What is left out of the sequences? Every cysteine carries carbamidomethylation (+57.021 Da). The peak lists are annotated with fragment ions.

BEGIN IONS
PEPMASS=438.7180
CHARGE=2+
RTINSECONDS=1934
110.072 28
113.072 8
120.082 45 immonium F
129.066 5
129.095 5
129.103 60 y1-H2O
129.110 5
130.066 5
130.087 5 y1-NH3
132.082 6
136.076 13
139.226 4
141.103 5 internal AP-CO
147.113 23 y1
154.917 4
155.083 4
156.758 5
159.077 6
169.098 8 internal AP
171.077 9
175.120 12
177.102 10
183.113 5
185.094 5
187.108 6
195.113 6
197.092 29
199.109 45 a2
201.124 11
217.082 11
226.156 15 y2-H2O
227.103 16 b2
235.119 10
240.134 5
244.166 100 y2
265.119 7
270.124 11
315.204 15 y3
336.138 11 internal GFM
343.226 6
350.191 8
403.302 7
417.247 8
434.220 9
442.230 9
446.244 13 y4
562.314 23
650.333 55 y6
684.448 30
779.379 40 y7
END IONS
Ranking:
1. PEGFMAPK | confident
Modified residues: none
Formula: C40H61N9O11S
Explained intensity: 57%
Protein: Bifunctional 3'-phosphoadenosine 5'-phosphosulfate synthase 1 (PAPSS1, O43252)
Location: 602-609
Protein's organism: Homo sapiens
Residues the ladder does not order: G3-F4

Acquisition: The sample derives from Homo sapiens. The peptide ions were fragmented by HCD.